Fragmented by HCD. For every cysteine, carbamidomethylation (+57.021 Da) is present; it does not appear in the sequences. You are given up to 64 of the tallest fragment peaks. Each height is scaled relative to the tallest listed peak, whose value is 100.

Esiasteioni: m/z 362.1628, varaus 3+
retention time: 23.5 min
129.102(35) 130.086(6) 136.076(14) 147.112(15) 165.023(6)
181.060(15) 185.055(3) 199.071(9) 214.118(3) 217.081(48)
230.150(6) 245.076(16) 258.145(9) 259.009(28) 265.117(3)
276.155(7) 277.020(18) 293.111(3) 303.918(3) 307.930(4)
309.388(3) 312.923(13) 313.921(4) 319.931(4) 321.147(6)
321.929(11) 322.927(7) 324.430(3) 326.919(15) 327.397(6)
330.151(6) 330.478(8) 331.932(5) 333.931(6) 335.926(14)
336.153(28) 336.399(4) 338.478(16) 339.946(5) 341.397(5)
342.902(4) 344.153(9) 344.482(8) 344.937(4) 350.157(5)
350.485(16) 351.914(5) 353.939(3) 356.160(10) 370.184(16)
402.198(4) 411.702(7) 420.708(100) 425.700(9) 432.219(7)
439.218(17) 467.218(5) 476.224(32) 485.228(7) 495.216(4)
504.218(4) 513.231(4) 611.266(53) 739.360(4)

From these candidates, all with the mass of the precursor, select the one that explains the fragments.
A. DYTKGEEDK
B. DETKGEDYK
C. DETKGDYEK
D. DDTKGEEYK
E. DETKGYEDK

Choice C, DETKGDYEK. Looking at matched b and y ions, we get 2 for A, 7 for B, 9 for C, 3 for D and 7 for E.

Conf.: 0.99
Peak identities:
129.102,y1-18
130.086,y1-17
136.076,immonium Y
147.112,y1
217.081,a2
230.150,int. TK
245.076,b2
258.145,y2-18
265.117,int. YE-28
276.155,y2
293.111,int. YE
356.160,parent-18(3+)
370.184,y6(2+)
402.198,int. TKGD
411.702,y7-18(2+)
420.708,y7(2+)
439.218,y3
476.224,y8-18(2+)
485.228,y8(2+)
513.231,b5-18
611.266,y5
739.360,y6